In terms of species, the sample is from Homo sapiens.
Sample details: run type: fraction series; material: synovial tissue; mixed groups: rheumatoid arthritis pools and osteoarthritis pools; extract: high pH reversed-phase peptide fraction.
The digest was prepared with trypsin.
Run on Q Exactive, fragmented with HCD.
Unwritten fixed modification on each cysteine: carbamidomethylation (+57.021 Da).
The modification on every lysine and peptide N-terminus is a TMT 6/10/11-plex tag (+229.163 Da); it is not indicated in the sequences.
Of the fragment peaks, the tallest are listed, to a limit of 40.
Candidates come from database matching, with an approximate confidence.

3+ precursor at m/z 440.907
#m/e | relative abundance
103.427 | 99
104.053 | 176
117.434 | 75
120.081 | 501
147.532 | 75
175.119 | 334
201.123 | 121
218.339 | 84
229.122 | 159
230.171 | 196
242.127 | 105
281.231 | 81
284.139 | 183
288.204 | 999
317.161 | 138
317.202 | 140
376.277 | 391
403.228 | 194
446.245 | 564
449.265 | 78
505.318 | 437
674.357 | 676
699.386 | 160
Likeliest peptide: SELDMLDIR
Reliability: near certain, 99%
Cleavages seen: 6 of 8
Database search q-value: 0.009
Protein: Annexin A6 (ANXA6, P08133)
Residues: 282-290
Measured neutral mass: 1319.699 Da
Explained peaks: 175.119 = y1, 288.204 = y2, 403.228 = y3, 317.202 = b1, 446.245 = b2, 674.357 = b4, 104.053 = immonium M, 230.171 = intact tag